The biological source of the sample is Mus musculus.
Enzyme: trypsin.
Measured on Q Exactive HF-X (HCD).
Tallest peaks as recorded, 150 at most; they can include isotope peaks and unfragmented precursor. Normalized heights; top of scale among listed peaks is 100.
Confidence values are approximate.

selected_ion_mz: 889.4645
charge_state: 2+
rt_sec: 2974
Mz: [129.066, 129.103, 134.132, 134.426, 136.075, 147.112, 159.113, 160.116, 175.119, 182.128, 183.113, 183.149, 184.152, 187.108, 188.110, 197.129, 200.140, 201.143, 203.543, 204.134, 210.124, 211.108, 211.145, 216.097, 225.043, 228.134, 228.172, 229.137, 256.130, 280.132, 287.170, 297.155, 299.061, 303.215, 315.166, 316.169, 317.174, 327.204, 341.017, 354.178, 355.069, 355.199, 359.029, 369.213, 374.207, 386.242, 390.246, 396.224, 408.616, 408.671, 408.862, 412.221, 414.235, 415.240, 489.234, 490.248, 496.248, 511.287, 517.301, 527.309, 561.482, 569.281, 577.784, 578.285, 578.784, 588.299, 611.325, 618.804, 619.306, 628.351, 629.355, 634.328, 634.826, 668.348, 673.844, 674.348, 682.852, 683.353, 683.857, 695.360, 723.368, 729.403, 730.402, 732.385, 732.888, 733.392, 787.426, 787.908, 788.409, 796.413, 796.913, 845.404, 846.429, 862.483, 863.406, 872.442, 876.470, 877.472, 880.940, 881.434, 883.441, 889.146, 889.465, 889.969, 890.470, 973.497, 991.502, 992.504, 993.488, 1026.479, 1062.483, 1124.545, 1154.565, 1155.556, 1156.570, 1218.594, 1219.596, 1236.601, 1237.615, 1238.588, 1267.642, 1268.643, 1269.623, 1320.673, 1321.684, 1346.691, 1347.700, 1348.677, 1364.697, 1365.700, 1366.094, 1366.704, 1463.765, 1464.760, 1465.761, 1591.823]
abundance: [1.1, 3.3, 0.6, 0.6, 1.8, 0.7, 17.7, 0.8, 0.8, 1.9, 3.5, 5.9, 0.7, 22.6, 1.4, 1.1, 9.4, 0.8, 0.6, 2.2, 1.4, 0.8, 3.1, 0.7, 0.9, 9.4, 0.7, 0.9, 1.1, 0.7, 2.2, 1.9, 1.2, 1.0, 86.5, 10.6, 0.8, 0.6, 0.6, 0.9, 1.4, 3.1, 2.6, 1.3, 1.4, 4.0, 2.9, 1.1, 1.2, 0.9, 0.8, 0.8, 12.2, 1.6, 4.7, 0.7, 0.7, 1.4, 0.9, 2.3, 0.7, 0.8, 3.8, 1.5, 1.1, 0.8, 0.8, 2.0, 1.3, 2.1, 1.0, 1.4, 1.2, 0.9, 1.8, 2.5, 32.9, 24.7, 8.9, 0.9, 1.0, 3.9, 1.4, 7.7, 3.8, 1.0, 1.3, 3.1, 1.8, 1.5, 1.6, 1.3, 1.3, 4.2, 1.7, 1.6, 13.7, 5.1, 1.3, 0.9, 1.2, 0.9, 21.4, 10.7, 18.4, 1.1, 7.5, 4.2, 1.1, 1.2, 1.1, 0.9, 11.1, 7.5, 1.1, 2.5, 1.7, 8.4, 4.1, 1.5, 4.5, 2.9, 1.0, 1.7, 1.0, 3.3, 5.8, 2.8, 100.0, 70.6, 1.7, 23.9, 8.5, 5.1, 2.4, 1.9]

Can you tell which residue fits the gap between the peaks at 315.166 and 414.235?
Difference 99.069, in line with valine (V) (residue mass 99.068).

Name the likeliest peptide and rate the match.
SVQVPIYDFTTHSRK (secure)

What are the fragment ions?
147.11 y1 | 303.22 y2 | 390.25 y3 | 527.31 y4 | 628.35 y5 | 729.40 y6 | 876.47 y7 | 991.50 y8 | 496.25 y8^2 | 1154.57 y9 | 577.78 y9^2 | 1267.64 y10 | 634.33 y10^2 | 1364.70 y11 | 682.85 y11^2 | 1463.77 y12 | 732.39 y12^2 | 1591.82 y13 | 796.41 y13^2 | 187.11 b2 | 315.17 b3 | 414.24 b4 | 511.29 b5 | 787.43 b7 | 129.10 y1-H2O | 611.33 y5-NH3 | 1346.69 y11-H2O | 673.84 y11-H2O^2 | 787.91 y13-NH3^2 | 297.16 b3-H2O | 396.22 b4-H2O | 159.11 a2 | 287.17 a3 | 386.24 a4 | 889.47 prec^2 | 183.15 internal PI-CO | 197.13 internal VP | 200.14 internal VQ-CO | 211.15 internal PI | 228.13 internal VQ | 327.20 internal VQV | 374.21 internal PIY | 489.23 internal PIYD | 136.08 imm. Y | 160.12 a2 isotope | 184.15 internal PI-CO isotope | 188.11 b2 isotope | 201.14 internal VQ-CO isotope | 229.14 internal VQ isotope | 316.17 b3 isotope | 317.17 b3 2nd isotope | 415.24 b4 isotope | 578.29 y9^2 isotope | 578.78 y9^2 2nd isotope | 629.36 y5 isotope | 634.83 y10^2 isotope | 674.35 y11-H2O^2 isotope | 683.35 y11^2 isotope | 683.86 y11^2 2nd isotope | 730.40 y6 isotope | 732.89 y12^2 isotope | 733.39 y12^2 2nd isotope | 788.41 y13-NH3^2 isotope | 796.91 y13^2 isotope | 877.47 y7 isotope | 889.97 prec^2 isotope | 890.47 prec^2 2nd isotope | 992.50 y8 isotope | 1268.64 y10 isotope | 1365.70 y11 isotope | 1366.70 y11 2nd isotope | 1464.76 y12 isotope | 1465.76 y12 2nd isotope

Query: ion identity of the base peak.
The peak at m/z 1364.697 belongs to y11, i.e. the last 11 residues (PIYDFTTHSRK), charge 1+.

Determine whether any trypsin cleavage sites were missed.
Count: 1. Location: after R14.